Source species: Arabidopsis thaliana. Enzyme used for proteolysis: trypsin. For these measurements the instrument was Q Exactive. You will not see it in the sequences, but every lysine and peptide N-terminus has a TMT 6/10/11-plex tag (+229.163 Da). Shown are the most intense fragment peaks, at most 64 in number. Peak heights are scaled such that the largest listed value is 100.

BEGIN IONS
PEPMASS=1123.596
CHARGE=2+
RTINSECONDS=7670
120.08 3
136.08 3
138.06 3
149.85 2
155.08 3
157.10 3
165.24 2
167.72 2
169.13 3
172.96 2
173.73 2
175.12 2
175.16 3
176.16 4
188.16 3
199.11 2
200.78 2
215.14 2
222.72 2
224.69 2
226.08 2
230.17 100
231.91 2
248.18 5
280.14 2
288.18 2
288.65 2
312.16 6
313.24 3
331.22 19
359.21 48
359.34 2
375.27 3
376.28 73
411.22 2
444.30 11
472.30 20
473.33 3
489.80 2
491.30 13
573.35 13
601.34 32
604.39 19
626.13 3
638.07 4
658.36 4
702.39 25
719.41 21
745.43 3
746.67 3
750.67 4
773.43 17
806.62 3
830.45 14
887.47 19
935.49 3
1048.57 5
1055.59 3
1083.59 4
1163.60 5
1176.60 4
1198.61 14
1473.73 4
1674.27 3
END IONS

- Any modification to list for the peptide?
  No modifications to list.

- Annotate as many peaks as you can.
  y1 = 376.28; y2 = 491.30; y3 = 604.39; y4 = 719.41; y6 = 935.49; y7 = 1048.57; y8 = 1163.60; b1 = 359.21; b2 = 472.30; b3 = 601.34; b4 = 702.39; b5 = 773.43; b6 = 830.45; b7 = 887.47; b9 = 1083.59; b10 = 1198.61; a1 = 331.22; a2 = 444.30; a3 = 573.35; a5 = 745.43; a9 = 1055.59; int. GP = 155.08; int. LT = 215.14; int. PVD = 312.16; cleaved tag = 230.17

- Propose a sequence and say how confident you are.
  ELETAGGPVDLTDDLDK
Estimated confidence: high

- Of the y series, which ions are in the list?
  y1, y2, y3, y4, y6, y7 and y8.